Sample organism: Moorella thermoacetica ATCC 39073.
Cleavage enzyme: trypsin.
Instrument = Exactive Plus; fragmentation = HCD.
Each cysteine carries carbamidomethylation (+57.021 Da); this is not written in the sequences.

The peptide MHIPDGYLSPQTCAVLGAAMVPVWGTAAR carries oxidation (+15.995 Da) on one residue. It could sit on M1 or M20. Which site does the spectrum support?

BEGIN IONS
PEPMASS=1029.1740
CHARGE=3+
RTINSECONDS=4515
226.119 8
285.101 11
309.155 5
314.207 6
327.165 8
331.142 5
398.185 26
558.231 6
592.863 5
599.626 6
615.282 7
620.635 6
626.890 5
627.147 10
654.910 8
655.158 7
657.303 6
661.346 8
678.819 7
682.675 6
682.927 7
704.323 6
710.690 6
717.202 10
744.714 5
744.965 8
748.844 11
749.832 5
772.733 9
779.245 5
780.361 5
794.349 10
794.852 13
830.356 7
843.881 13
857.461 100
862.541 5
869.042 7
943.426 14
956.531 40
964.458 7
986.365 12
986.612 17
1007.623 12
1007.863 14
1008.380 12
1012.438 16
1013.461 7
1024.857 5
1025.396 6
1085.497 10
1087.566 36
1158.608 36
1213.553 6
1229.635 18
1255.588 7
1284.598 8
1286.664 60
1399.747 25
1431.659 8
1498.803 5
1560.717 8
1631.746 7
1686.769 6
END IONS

Compatible with y10+ at 1087.566, y11+ at 1158.608 and y13+ at 1286.664: M1. Not compatible: M20. Answer: M1 (M(ox)HIPDGYLSPQTCAVLGAAMVPVWGTAAR).

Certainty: 99%
Fragment assignments: 661.346: y6+ | 857.461: y8+ +PV | 956.531: y9+ +V | 1087.566: y10+ +M | 1158.608: y11+ +A | 1229.635: y12+ +A | 1286.664: y13+ +G | 1399.747: y14+ +L | 1498.803: y15+ +V | 285.101: b2+ +M(ox)H | 398.185: b3+ +I | 830.356: b7+ | 943.426: b8+ +L | 1255.588: b11+ +SPQ | 678.819: b12++ +T | 794.349: b14++ +CA | 1686.769: b15+ +V | 843.881: b15++ | 964.458: b18++ +LGA | 1012.438: b9-H2O+ | 749.832: b13-H2O++ | 226.119: int PQ | 309.155: int PQT-H2O | 327.165: int PQT | 331.142: int CAV | 558.231: int PQTCA | 657.303: int PQTCAV | 794.852: b14++ isotope